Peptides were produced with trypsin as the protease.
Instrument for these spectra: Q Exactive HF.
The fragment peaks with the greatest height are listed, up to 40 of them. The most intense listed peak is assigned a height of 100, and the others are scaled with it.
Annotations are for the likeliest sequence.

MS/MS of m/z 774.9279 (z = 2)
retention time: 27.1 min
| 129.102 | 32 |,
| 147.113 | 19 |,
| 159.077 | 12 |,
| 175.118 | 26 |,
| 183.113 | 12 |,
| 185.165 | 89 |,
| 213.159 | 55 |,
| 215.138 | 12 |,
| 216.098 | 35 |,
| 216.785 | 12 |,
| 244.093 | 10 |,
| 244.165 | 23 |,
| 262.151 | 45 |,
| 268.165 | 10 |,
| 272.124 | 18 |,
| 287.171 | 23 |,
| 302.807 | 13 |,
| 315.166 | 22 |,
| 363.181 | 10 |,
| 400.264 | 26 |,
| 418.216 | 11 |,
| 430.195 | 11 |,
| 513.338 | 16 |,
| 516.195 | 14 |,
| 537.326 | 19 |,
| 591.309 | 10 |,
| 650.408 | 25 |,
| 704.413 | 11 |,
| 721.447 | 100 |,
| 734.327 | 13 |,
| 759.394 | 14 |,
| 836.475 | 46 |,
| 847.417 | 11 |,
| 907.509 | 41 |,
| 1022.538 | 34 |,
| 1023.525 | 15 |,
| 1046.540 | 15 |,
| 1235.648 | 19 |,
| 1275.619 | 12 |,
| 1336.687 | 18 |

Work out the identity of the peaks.
147.113 → y1
244.165 → y2
400.264 → y3
537.326 → y4
650.408 → y5
721.447 → y6
836.475 → y7
907.509 → y8
1022.538 → y9
1235.648 → y12
1336.687 → y13
213.159 → b2
129.102 → y1-H2O
704.413 → y6-NH3
185.165 → a2
159.077 → internal-TG
215.138 → internal-LT
216.098 → internal-TGG
272.124 → internal-GVD
315.166 → internal-TGGV

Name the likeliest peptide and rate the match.
1) VLTGGVDAN(+0.98)ALHRPK [near certain]

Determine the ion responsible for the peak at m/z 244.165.
m/z 244.165, ion y2, the last 2 residues (PK), charge 1+.

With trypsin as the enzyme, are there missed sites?
There are none.